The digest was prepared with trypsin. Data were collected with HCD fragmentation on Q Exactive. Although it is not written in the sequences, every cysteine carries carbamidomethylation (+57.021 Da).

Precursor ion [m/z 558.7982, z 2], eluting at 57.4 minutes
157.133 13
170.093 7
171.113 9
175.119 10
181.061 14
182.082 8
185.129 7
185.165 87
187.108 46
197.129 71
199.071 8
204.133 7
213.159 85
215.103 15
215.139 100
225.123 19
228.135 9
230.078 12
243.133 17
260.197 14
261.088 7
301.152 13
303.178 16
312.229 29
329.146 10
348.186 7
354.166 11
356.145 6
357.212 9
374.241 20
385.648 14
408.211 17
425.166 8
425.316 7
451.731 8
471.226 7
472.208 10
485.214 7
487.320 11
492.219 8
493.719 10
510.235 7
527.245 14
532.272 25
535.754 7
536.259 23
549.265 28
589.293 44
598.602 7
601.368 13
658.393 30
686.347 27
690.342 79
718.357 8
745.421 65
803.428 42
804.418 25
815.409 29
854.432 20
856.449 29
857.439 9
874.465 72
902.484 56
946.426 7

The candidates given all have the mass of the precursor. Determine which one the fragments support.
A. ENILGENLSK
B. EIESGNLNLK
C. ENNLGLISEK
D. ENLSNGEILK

B: EIESGNLNLK.

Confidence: 0.99
Identified fragments: 215.139: a2 | 225.123: b2-H2O | 243.133: b2 | 260.197: y2 | 354.166: b3-H2O | 357.212: y3-NH3 | 374.241: y3 | 487.320: y4 | 601.368: y5 | 658.393: y6 | 745.421: y7 | 856.449: y8-H2O | 857.439: y8-NH3 | 874.465: y8
Likely interfering peptide: LVVITGPSGSGK (2+), giving 204.133: y2 | 213.159: b2 | 312.229: b3 | 348.186: y4 | 532.272: y6 | 589.293: y7 | 690.342: y8 | 803.428: y9